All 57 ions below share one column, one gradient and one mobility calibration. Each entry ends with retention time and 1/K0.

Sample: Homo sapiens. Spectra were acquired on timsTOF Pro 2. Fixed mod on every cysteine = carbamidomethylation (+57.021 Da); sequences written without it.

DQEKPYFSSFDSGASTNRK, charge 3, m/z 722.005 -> 1/K0 1.039, RT 46.9 min
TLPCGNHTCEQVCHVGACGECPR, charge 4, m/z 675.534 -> 1/K0 0.935, RT 38.5 min
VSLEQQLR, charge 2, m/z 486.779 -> 1/K0 0.851, RT 45.3 min
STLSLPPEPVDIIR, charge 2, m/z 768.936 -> 1/K0 1.037, RT 83.1 min
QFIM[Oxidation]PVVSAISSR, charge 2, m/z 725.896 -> 1/K0 1.032, RT 70.2 min
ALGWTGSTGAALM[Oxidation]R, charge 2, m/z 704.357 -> 1/K0 1.015, RT 59.4 min
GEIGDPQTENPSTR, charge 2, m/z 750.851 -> 1/K0 0.992, RT 35.0 min
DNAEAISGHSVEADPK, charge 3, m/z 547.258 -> 1/K0 0.858, RT 36.4 min
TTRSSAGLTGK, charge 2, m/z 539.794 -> 1/K0 0.896, RT 53.7 min
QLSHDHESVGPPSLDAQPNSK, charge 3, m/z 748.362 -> 1/K0 0.945, RT 41.0 min
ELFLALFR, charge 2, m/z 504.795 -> 1/K0 0.865, RT 92.7 min
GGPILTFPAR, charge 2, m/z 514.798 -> 1/K0 0.851, RT 63.6 min
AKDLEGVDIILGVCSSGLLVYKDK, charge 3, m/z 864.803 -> 1/K0 1.131, RT 88.6 min
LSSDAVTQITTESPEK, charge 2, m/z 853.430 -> 1/K0 1.085, RT 57.1 min
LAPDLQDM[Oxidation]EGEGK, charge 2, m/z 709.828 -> 1/K0 0.998, RT 42.2 min
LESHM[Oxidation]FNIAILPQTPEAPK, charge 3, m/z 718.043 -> 1/K0 0.934, RT 74.2 min
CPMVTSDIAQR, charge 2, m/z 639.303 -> 1/K0 0.985, RT 45.4 min
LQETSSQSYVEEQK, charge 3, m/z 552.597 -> 1/K0 0.857, RT 36.3 min
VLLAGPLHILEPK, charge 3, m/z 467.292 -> 1/K0 0.789, RT 77.9 min
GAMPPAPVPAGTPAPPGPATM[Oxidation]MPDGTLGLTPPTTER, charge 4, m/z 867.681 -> 1/K0 1.035, RT 84.5 min
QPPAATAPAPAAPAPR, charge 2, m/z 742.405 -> 1/K0 1.120, RT 41.4 min
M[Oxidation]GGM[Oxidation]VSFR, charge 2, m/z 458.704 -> 1/K0 0.793, RT 39.9 min
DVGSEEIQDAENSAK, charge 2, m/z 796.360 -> 1/K0 1.096, RT 53.3 min
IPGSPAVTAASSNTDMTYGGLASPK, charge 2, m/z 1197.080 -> 1/K0 1.306, RT 67.4 min
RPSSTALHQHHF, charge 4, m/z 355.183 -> 1/K0 0.690, RT 13.8 min
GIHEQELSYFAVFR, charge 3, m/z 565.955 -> 1/K0 0.876, RT 77.1 min
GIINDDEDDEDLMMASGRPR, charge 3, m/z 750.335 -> 1/K0 1.031, RT 64.7 min
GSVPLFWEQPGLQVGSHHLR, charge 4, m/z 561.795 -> 1/K0 0.871, RT 73.4 min
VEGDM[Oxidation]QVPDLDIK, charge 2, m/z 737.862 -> 1/K0 1.022, RT 60.4 min
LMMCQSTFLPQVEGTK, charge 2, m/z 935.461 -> 1/K0 1.150, RT 75.9 min
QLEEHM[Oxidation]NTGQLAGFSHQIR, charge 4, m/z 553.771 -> 1/K0 0.907, RT 48.1 min
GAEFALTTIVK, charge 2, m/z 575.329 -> 1/K0 0.935, RT 72.6 min
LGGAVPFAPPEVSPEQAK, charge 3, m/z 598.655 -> 1/K0 0.925, RT 72.1 min
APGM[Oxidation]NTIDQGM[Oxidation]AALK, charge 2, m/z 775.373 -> 1/K0 1.048, RT 45.0 min
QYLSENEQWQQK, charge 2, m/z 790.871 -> 1/K0 1.046, RT 46.9 min
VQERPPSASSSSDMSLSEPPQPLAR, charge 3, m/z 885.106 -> 1/K0 1.028, RT 58.1 min
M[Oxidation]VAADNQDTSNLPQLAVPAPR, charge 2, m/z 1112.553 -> 1/K0 1.212, RT 69.5 min
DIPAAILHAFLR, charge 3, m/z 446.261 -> 1/K0 0.814, RT 95.8 min
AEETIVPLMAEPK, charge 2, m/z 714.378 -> 1/K0 1.091, RT 70.4 min
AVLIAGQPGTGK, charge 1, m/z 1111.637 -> 1/K0 1.422, RT 43.3 min
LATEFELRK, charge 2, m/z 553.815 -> 1/K0 0.923, RT 45.4 min
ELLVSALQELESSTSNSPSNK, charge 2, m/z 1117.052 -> 1/K0 1.257, RT 91.1 min
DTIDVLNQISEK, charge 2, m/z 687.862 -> 1/K0 0.996, RT 72.0 min
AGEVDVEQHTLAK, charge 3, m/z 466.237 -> 1/K0 0.794, RT 36.8 min
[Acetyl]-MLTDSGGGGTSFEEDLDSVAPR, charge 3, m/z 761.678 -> 1/K0 1.028, RT 92.8 min
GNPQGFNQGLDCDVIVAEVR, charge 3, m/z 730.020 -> 1/K0 0.974, RT 76.3 min
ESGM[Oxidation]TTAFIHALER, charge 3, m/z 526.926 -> 1/K0 0.844, RT 60.4 min
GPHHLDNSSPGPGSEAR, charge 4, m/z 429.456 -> 1/K0 0.801, RT 25.7 min
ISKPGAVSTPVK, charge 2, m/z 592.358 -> 1/K0 0.931, RT 32.1 min
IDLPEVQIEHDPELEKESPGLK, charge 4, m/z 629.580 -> 1/K0 0.938, RT 71.2 min
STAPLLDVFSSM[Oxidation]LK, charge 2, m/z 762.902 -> 1/K0 1.050, RT 90.6 min
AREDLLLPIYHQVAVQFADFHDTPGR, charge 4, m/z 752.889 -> 1/K0 0.996, RT 89.3 min
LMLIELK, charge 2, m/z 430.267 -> 1/K0 0.838, RT 72.3 min
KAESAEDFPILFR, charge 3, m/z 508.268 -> 1/K0 0.841, RT 72.4 min
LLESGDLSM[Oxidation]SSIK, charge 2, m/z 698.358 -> 1/K0 1.008, RT 55.9 min
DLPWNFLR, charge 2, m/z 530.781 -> 1/K0 0.878, RT 89.5 min
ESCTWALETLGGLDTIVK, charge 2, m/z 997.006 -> 1/K0 1.200, RT 97.3 min